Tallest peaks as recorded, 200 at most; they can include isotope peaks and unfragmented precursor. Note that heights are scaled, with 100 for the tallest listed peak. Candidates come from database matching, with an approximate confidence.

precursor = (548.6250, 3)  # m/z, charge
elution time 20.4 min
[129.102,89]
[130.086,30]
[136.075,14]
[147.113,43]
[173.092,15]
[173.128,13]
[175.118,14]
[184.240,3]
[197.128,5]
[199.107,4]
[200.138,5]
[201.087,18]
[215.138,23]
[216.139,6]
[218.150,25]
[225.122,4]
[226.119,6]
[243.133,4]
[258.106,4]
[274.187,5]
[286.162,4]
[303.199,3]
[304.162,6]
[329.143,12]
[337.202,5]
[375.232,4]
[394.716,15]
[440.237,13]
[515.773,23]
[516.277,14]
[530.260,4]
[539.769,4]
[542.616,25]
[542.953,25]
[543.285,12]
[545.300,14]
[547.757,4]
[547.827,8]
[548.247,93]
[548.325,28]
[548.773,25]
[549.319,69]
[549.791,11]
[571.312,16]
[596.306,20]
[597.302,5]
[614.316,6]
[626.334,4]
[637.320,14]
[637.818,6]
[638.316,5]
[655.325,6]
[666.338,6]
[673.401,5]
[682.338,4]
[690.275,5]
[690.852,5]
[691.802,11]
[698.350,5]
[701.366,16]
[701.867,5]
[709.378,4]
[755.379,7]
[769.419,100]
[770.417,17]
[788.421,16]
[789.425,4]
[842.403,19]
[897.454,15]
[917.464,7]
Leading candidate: ELKNELEDKNNVAK
Assignment confidence: 99%
Next best: nothing close
Share of listed intensity explained: 44% | Measured neutral mass: 1642.853 Da
Explained peaks: 129.102 (y1-H2O); 130.086 (y1-NH3); 147.113 (y1); 200.138 (y2-H2O); 215.138 (a2); 216.139 (a2 iso1); 218.150 (y2); 225.122 (b2-H2O); 243.133 (b2); 337.202 (y6(2+)); 394.716 (y7(2+)); 515.773 (y9(2+)); 516.277 (y9(2+) iso1); 542.616 (parent-H2O(3+)); 542.953 (parent-H2O(3+) iso1); 543.285 (parent-H2O(3+) iso2); 545.300 (y5); 596.306 (b5-H2O); 614.316 (b5); 637.320 (y11(2+)); 637.818 (y11(2+) iso1); 638.316 (y11(2+) iso2); 655.325 (b11-H2O(2+)); 673.401 (y6); 701.366 (y12(2+)); 701.867 (y12(2+) iso1); 709.378 (b6-H2O); 788.421 (y7); 789.425 (y7 iso1); 917.464 (y8)

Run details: Sample from Nasonia vitripennis. Proteins were cut into peptides with trypsin. The mass spectrometer was Q Exactive HF.